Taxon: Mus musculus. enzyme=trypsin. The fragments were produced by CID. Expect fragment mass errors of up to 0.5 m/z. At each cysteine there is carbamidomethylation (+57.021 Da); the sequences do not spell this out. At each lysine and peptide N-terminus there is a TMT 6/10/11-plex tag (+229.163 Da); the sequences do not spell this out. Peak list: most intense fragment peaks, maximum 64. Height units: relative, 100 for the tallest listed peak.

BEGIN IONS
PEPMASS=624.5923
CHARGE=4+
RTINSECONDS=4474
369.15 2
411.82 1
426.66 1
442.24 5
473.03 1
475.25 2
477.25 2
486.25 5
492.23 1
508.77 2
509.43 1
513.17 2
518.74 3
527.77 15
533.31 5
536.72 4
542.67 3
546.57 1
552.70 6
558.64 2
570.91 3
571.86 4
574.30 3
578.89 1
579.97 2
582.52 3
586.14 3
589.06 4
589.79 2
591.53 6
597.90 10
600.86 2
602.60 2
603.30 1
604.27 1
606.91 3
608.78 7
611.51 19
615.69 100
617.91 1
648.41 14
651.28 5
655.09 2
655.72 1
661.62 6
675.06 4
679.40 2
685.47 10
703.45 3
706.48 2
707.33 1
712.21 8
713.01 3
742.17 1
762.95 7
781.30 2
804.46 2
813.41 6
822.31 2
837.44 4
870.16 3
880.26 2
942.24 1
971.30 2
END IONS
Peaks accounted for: 442.24 y4, 513.17 y5 +A, 533.31 y10++, 597.90 y11++ +E, 648.41 y12++ +T, 712.21 y13++ +Q, 762.95 y14++ +T, 813.41 y15++ +T, 837.44 b12++
Candidates:
- VYYSQTTQTESRPLVAPGIR | firm, 99%
Modified residues: only the fixed ones | Calculated monoisotopic mass: 2494.3383 Da | Precursor error: +0.7 ppm | Explained intensity: 18% | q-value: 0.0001 | Protein: ATP-sensitive inward rectifier potassium channel 10 (Kcnj10, Q9JM63) | Position in protein: 7-26 | Organism: Mus musculus | Measured neutral mass: 2494.340 Da | Order taken from the database: V1-Q5, S11-R12, P13-V15, P17-R20